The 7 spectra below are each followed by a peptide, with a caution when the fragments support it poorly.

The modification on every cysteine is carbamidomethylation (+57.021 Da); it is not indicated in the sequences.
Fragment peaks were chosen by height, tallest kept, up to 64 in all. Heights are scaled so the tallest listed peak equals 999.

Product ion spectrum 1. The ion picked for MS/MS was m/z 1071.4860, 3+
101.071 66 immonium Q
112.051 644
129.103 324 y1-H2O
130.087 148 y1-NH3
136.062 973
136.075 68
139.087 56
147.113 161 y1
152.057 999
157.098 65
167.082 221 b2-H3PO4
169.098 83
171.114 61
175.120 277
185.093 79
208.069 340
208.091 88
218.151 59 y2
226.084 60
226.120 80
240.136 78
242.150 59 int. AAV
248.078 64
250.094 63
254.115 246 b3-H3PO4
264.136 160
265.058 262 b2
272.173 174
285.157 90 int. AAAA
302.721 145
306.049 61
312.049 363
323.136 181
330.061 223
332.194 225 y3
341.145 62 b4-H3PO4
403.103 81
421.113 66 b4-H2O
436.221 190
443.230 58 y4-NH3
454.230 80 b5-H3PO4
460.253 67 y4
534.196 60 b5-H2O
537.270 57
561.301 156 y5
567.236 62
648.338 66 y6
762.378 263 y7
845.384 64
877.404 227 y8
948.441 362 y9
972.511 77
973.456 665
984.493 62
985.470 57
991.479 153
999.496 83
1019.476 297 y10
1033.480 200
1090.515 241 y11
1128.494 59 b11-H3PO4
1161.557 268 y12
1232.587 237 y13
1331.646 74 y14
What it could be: {"S(+79.97)PSSITTNDQDQKEQAAVAAAAADNSTQNAK": "moderate, 70%", "SPS(+79.97)SITTNDQDQKEQAAVAAAAADNSTQNAK": "very weak, 15%", "SPSS(+79.97)ITTNDQDQKEQAAVAAAAADNSTQNAK": "very weak, 10%"}

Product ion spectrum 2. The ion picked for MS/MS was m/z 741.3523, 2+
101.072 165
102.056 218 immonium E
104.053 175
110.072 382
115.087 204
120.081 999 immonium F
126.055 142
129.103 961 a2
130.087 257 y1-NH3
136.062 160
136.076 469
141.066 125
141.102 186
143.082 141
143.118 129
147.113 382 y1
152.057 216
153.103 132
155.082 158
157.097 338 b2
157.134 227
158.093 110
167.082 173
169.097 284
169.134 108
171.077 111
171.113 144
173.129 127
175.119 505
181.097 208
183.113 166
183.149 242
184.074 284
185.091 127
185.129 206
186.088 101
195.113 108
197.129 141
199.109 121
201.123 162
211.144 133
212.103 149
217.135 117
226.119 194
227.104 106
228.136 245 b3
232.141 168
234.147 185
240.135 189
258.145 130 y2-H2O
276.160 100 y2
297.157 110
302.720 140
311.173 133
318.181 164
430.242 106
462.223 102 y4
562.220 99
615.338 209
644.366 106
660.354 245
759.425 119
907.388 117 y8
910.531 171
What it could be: {"VGAFSIVCADADEK": "strong, 90%"}

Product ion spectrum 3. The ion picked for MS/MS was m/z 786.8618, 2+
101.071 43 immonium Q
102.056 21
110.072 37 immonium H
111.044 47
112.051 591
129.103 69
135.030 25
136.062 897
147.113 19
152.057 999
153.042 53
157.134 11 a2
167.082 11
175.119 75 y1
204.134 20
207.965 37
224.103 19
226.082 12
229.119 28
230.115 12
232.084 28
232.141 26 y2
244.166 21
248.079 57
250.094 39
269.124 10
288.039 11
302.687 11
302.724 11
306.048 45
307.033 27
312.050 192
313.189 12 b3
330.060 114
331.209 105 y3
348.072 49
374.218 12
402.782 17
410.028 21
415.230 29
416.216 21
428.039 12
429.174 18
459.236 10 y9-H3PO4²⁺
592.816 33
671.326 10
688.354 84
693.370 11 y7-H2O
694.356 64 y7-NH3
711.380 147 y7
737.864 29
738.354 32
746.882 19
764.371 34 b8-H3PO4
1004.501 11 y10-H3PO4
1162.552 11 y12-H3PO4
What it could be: {"LAQSASHS(+79.97)PPADVGR": "strong, 85%", "anything else": "very weak, 15%"}

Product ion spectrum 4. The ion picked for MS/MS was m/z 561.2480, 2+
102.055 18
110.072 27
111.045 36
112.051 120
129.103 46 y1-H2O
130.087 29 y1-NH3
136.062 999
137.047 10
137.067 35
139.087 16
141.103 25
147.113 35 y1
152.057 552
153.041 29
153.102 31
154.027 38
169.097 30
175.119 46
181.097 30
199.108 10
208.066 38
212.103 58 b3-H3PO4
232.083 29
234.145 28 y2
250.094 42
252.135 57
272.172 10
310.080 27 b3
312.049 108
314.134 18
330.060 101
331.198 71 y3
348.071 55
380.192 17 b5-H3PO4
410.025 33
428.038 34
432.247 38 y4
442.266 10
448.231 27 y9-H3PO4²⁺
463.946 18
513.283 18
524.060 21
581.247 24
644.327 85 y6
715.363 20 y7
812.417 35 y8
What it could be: {"AGT(+79.97)PAPDTPSK": "strong, 90%"}

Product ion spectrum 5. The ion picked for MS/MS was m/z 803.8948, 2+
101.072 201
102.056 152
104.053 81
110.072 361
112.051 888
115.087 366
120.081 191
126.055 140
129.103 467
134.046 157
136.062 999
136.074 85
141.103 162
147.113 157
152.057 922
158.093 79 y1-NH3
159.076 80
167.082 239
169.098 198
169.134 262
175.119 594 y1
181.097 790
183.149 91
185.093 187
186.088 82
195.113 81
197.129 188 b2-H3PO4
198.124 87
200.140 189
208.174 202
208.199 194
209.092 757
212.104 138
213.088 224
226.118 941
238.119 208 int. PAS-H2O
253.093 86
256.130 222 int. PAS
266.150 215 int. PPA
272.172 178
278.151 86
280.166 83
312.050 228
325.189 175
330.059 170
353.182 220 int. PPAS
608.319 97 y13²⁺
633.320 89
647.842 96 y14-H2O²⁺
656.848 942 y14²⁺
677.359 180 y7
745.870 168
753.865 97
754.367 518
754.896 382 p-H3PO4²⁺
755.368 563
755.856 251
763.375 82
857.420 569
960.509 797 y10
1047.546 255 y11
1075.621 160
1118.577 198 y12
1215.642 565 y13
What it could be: {"IT(+79.97)PPASPSVAGTVSSR": "strong, 90%"}

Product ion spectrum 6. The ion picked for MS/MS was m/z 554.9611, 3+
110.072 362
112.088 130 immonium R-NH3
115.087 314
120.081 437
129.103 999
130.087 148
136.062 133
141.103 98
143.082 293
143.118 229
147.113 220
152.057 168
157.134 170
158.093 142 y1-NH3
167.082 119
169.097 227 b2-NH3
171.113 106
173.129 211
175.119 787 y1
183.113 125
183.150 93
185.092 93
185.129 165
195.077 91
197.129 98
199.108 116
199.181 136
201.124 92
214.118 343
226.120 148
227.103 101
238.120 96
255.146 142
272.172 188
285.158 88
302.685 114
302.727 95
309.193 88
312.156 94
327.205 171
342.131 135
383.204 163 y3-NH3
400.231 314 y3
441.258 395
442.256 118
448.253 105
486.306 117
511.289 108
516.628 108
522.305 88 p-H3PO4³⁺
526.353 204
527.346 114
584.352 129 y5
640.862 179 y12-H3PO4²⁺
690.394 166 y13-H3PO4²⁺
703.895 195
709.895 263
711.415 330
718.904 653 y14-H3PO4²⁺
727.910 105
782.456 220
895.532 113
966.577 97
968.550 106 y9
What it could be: {"KGVSS(+79.97)RPSSIAIPQR": "weak, 45%", "KGVS(+79.97)SRPSSIAIPQR": "weak, 40%", "KGVSSRPSS(+79.97)IAIPQR": "very weak, 5%", "KGVSSRPS(+79.97)SIAIPQR": "very weak, 5%"}

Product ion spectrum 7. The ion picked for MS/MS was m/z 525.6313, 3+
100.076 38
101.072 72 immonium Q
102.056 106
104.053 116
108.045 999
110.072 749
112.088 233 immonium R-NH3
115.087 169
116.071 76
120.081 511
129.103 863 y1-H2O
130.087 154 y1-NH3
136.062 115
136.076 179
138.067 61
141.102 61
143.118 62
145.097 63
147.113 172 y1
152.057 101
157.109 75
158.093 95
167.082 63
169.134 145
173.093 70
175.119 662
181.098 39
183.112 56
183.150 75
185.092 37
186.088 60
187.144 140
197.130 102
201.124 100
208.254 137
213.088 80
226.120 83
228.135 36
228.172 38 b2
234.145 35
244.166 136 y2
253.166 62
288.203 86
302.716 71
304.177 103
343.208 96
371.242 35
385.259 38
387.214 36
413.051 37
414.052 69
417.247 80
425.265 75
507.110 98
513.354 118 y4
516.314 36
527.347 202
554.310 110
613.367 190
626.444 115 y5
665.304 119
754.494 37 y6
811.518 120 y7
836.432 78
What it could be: {"VKS(+79.97)AANIGQLLRPK": "strong, 90%"}

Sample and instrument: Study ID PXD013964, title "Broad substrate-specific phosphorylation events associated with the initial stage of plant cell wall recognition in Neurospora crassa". This one is from Neurospora crassa. Proteolytic enzyme: trypsin. MS instrument: Q Exactive.